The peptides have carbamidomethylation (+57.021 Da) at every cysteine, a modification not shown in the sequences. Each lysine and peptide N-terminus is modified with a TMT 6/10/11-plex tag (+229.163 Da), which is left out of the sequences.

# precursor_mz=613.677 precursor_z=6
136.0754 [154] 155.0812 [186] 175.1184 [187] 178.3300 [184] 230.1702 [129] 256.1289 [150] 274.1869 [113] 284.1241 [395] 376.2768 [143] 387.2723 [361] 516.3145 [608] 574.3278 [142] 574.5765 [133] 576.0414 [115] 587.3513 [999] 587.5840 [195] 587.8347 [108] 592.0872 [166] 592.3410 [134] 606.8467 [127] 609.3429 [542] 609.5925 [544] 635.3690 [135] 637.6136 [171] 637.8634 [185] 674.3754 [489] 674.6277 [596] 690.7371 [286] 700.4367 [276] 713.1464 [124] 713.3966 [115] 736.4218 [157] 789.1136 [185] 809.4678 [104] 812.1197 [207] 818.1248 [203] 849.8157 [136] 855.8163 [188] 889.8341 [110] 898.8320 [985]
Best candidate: HITLDKTWKGSDHSASLEPGELAELVR (very high)
Modified residues: only the fixed ones | Intensity explained: 51% | Bonds covered: 13 of 26 | Order not fixed by the main ion series: H1-D5, K6-D12, S14-A15, P19-E21
Fragment ions:
y(1)+	175.1184
y(2)+	274.1869
y(3)+	387.2723
y(4)+	516.3145
y(5)+	587.3513
y(6)+	700.4367
b(5)+	809.4678
b(12)+++	690.7371
b(13)+++	736.4218
b(15)+++	789.1136
b(16)+++	818.1248
b(17)+++	855.8163
b(18)+++	898.8320
internal PG	155.0812
internal EPG	284.1241
whole tag	230.1702

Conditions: Sample from Homo sapiens. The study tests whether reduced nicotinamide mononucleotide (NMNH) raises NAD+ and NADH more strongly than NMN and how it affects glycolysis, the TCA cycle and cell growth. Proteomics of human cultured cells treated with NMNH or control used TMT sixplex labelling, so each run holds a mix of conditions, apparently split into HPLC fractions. Conditions of this sample: material: cultured cells. The protease used was trypsin. Instrument = Orbitrap Fusion Lumos; fragmentation = HCD.